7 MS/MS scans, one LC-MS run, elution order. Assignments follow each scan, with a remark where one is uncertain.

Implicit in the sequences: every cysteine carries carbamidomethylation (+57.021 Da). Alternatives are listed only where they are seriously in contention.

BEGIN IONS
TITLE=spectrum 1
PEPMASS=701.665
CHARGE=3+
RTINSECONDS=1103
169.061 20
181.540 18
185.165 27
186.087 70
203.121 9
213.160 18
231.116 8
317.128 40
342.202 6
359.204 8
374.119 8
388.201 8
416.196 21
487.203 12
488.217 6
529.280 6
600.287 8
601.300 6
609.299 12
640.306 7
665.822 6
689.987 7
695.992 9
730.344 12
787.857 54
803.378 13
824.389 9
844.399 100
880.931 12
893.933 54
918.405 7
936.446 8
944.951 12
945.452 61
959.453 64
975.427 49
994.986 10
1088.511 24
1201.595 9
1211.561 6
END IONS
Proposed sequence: GQMVIDEELLGDGHSYSPR (confidence 0.99)
Matched intensity: 81%
Annotated peaks: 844.40 is y15²⁺ | 186.09 is b2 | 959.45 is y17²⁺ | 787.86 is y14²⁺ | 893.93 is y16²⁺ | 975.43 is y9 | 317.13 is b3 | 185.17 is int(VI-CO) | 1088.51 is y10 | 416.20 is b4 | 169.06 is b2-NH3 | 213.16 is int(VI) | 803.38 is y7 | 487.20 is int(IDEE) | 730.34 is y13²⁺ | 609.30 is y5 | 203.12 is int(MV-CO) | 695.99 is p-NH3³⁺ | 1201.60 is y11 | 388.20 is a4 | 359.20 is y3 | 231.12 is int(MV) | 374.12 is int(DEE) | 918.41 is y8 | 529.28 is b5 | 601.30 is y11²⁺ | 665.82 is y12²⁺ | 488.22 is y9²⁺

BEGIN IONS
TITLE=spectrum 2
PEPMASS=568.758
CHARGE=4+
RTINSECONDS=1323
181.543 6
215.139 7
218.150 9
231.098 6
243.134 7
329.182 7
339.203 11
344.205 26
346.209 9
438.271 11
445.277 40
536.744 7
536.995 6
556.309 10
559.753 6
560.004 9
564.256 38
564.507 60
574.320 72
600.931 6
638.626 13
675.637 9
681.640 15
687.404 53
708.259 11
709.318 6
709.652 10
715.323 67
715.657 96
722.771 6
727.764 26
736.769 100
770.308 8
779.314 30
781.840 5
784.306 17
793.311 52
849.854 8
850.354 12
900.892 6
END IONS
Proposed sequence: GATELTHEDYMEGILEVQAK plus a calcium ion in place of two protons (+37.947 Da), site not determined (confidence 0.90)
Annotated peaks: 736.77 is b13²⁺ | 715.66 is y18³⁺ M+1 | 574.32 is y5 | 715.32 is y18³⁺ | 564.51 is p-NH3⁴⁺ | 687.40 is y6 | 793.31 is b14²⁺ | 445.28 is y4 | 564.26 is p-H2O⁴⁺ | 727.76 is b13-H2O²⁺ | 344.21 is y6²⁺ | 784.31 is b14-H2O²⁺ | 681.64 is y17³⁺ | 638.63 is y16³⁺ | 850.35 is b15²⁺ M+1 | 708.26 is b12²⁺ | 556.31 is y5-H2O | 218.15 is y2 | 346.21 is y3 | 849.85 is b15²⁺ | 243.13 is int(EL) | 329.18 is y3-NH3 | 215.14 is int(LT) | 536.74 is y18⁴⁺ | 231.10 is int(TE) | 537.00 is y18⁴⁺ M+1 | 600.93 is y15³⁺ | 900.89 is y15²⁺ | 781.84 is y13²⁺

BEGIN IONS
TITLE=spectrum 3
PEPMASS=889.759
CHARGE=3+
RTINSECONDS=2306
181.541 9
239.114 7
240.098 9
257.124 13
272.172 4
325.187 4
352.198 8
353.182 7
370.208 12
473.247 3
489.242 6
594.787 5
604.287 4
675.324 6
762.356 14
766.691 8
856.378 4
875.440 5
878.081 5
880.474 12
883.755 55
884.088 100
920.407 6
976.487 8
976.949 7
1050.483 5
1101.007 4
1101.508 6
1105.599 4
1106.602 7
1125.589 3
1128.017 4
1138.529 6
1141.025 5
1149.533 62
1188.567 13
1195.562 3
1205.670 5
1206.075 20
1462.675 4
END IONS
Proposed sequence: not identified

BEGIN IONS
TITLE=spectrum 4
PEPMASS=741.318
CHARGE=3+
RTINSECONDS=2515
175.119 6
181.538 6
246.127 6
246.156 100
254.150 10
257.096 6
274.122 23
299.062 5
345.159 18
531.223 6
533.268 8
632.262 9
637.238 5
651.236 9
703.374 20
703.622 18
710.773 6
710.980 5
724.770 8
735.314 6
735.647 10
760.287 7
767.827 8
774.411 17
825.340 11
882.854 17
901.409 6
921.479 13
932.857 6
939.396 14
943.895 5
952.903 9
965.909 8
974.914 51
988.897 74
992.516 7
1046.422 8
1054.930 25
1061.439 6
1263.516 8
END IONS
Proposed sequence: no reliable match

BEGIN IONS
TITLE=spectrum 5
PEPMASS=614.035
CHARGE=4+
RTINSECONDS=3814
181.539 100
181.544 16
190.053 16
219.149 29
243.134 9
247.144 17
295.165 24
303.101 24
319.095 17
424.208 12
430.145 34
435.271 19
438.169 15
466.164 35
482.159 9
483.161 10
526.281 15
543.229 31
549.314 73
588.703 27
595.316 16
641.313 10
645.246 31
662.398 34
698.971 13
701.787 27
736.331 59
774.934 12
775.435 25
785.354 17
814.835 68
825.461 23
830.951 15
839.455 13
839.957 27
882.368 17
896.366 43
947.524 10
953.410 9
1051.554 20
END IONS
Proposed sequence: VFIMDNCEELIPEYLNFIR plus a calcium ion in place of two protons (+37.947 Da), site not determined (confidence 0.40)
Annotated peaks: 549.31 is y4 | 662.40 is y5 | 219.15 is a2 | 825.46 is y6 | 1051.55 is y8 | 435.27 is y3 | 247.14 is b2 | 526.28 is y8²⁺

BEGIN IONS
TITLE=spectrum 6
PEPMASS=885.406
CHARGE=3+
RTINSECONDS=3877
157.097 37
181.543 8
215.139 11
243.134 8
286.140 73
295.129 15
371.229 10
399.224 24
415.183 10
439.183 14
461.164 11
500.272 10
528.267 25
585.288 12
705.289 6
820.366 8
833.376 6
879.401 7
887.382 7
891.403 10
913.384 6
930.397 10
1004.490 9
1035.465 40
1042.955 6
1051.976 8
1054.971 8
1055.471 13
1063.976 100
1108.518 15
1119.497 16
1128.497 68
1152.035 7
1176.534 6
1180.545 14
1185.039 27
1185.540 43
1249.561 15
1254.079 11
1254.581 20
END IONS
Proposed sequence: GVEIEGPLSTETNWDIAHMISGFE + a sodium ion in place of a proton (+21.982 Da) (site open) (confidence 0.90)
Annotated peaks: 1063.98 is y19²⁺ | 286.14 is b3 | 1128.50 is y20²⁺ | 1185.54 is y21²⁺ M+1 | 1035.47 is y18²⁺ | 157.10 is b2 | 1185.04 is y21²⁺ | 528.27 is b5 | 399.22 is b4 | 1254.58 is b23²⁺ M+1 | 1108.52 is b20²⁺ | 1249.56 is y22²⁺ | 295.13 is y2 | 439.18 is y4 | 1180.55 is b22²⁺ | 1055.47 is y19-NH3²⁺ | 585.29 is b6 | 1254.08 is b23²⁺ | 215.14 is int(EI-CO) | 930.40 is y16²⁺ | 500.27 is a5 | 371.23 is a4 | 891.40 is y8 | 1004.49 is y9 | 820.37 is y7 | 243.13 is int(EI) | 1054.97 is y19-H2O²⁺ | 1051.98 is b19²⁺ | 1152.04 is b21²⁺ | 879.40 is p-H2O³⁺ | 833.38 is y22³⁺ | 1176.53 is y21-NH3²⁺

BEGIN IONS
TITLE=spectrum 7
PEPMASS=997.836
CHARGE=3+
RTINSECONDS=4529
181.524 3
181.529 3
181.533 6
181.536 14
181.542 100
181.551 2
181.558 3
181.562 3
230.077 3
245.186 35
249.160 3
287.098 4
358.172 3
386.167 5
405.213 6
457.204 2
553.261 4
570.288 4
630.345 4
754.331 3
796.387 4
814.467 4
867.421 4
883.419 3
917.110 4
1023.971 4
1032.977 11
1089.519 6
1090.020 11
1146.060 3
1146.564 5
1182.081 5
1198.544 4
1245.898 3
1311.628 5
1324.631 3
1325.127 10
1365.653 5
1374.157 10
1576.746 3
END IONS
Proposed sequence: LYQVEYAMEAIGHAGTCLGILANDGVLL (confidence 0.90)
Matched intensity: 44%
Annotated peaks: 245.19 is y2 | 1032.98 is b19²⁺ | 1090.02 is b20²⁺ M+1 | 1374.16 is b26²⁺ | 405.21 is b3 | 1089.52 is b20²⁺ | 1311.63 is b11 | 1365.65 is b26-NH3²⁺ | 1146.56 is b21²⁺ M+1 | 386.17 is int(NDGV) | 867.42 is b7 | 796.39 is b6 | 1198.54 is b10 | 1023.97 is b19-H2O²⁺ | 814.47 is y8 | 287.10 is int(NDG) | 630.35 is y6 | 249.16 is a2 | 1324.63 is b25²⁺ | 1576.75 is b14 | 1146.06 is b21²⁺

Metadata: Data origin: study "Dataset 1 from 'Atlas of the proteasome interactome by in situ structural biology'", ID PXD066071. The sample was obtained from Homo sapiens. In situ photo-crosslinking (SDA, UV) of HCT116 cells with a tagged proteasome subunit, followed by pull-down and crosslinking mass spectrometry to map proteasome interactions. These runs are size-exclusion fractions of enriched crosslinked peptides from the 26S proteasome, measured with a BoxCar method. Experimental condition: treatment: in situ SDA crosslinking with UV; fraction: SEC fraction 6. Digestion of the proteins employed trypsin. Data acquired on Orbitrap Eclipse.